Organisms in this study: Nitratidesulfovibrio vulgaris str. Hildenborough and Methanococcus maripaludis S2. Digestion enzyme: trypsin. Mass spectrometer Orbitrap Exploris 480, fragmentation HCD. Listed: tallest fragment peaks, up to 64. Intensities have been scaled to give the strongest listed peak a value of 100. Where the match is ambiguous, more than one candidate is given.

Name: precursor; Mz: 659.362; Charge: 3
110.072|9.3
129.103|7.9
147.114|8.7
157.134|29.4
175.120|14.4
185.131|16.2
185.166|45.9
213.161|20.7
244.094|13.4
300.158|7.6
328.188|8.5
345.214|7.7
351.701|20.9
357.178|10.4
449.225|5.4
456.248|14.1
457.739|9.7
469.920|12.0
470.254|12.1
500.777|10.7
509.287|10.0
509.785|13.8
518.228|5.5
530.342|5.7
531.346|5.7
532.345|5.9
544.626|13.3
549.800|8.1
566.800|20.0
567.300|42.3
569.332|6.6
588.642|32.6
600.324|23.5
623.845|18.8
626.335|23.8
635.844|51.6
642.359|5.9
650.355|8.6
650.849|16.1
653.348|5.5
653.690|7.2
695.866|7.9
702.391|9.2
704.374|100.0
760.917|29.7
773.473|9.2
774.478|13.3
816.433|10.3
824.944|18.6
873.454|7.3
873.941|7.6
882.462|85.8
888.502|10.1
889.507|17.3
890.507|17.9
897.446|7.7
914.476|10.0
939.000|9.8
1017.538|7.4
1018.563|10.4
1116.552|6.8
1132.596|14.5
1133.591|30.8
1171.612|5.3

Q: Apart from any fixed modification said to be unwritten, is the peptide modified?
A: No reportable modification.

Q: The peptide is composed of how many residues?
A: 17 residues in total.

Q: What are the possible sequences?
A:
1. VIDQLHATALPDEELRR, confident, 99%

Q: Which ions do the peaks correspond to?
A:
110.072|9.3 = imm(H)
129.103|7.9 = ?
147.114|8.7 = ?
157.134|29.4 = AL-CO internal
175.120|14.4 = y1
185.131|16.2 = AL internal
185.166|45.9 = a2
213.161|20.7 = b2
244.094|13.4 = DQ internal
300.158|7.6 = ?
328.188|8.5 = b3
345.214|7.7 = ?
351.701|20.9 = y5++
357.178|10.4 = IDQ internal
449.225|5.4 = y7-NH3++
456.248|14.1 = b4
457.739|9.7 = y7++
469.920|12.0 = ?
470.254|12.1 = ?
500.777|10.7 = ?
509.287|10.0 = ?
509.785|13.8 = ?
518.228|5.5 = ?
530.342|5.7 = ?
531.346|5.7 = ?
532.345|5.9 = ?
544.626|13.3 = ?
549.800|8.1 = y9++
566.800|20.0 = ?
567.300|42.3 = ?
569.332|6.6 = b5
588.642|32.6 = y15+++
600.324|23.5 = y10++
623.845|18.8 = ?
626.335|23.8 = y16+++
635.844|51.6 = y11++
642.359|5.9 = ?
650.355|8.6 = ?
650.849|16.1 = ?
653.348|5.5 = ?
653.690|7.2 = precursor-NH3+++
695.866|7.9 = y12-NH3++
702.391|9.2 = y5
704.374|100.0 = y12++
760.917|29.7 = y13++
773.473|9.2 = ?
774.478|13.3 = ?
816.433|10.3 = y14-NH3++
824.944|18.6 = y14++
873.454|7.3 = y15-H2O++
873.941|7.6 = y15-NH3++
882.462|85.8 = y15++
888.502|10.1 = ?
889.507|17.3 = ?
890.507|17.9 = ?
897.446|7.7 = y7-NH3
914.476|10.0 = y7
939.000|9.8 = y16++
1017.538|7.4 = ?
1018.563|10.4 = ?
1116.552|6.8 = ?
1132.596|14.5 = ?
1133.591|30.8 = ?
1171.612|5.3 = ?